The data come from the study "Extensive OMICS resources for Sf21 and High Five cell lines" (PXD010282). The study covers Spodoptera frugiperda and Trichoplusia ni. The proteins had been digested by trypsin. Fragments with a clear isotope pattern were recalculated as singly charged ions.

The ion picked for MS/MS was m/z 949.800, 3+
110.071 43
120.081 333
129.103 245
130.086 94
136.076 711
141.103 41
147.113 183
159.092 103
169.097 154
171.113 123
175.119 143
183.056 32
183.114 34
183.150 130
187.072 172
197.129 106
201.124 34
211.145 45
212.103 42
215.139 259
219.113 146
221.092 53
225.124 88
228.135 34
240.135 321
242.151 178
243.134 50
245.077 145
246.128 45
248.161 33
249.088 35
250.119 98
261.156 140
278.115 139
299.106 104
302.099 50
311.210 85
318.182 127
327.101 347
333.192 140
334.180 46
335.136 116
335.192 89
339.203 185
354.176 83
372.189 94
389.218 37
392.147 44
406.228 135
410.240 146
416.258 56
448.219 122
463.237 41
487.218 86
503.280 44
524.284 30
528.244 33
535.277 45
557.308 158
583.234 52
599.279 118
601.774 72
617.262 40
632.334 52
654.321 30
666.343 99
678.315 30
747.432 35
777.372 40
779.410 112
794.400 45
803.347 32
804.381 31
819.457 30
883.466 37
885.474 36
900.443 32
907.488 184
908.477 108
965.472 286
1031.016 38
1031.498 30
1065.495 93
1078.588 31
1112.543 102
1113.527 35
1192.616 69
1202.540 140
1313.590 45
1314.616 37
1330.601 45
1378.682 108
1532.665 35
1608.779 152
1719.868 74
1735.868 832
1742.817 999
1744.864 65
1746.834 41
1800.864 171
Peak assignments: y1 +K 147.11, y2 +T 248.16, y3 +S 335.19, y4 +A 406.23, y5 +E 535.28, y7 +ML 779.41, y10 +GDN 1065.50, y11 +H 1202.54, y11(2+) 601.77, y14 +SGW 1532.67, y16 +PI 1742.82, b2 +IG 171.11, b3 +Y 334.18, y1-H2O 129.10, y1-NH3 130.09, y3-H2O(2+) 159.09, b5-H2O 528.24, b6-H2O 599.28, internal PAA 240.14, internal AAV 242.15, internal VAF 318.18, internal PAAV 339.20, internal AVAF 389.22, internal PAAVA 410.24, internal PAAVAF 557.31, Imm-H 110.07, Imm-F 120.08, Imm-Y 136.08
Leading candidate: IGYN(+0.98)PAAVAFVPISGWHGDNMLEASTK isolated at M+1
Assignment confidence: 75%
Alternative assignments: IGYNPAAVAFVPISGWHGDNMLEASTK isolated at M+2, 15%
Deamidation and a 13C precursor both add about 1 Da.